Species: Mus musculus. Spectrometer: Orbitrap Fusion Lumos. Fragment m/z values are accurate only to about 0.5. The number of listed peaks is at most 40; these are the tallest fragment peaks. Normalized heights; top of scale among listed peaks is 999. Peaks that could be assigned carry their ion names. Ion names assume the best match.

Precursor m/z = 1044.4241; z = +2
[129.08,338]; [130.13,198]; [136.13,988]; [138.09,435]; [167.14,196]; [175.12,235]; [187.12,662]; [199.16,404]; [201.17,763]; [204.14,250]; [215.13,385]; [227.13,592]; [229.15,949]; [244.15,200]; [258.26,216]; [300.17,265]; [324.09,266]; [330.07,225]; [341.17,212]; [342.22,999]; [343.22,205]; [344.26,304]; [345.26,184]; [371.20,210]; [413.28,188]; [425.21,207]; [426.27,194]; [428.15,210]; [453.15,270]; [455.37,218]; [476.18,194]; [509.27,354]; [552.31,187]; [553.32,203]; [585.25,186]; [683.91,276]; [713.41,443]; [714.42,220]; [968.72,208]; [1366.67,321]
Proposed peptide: unknown
Measured neutral mass: 2086.834 Da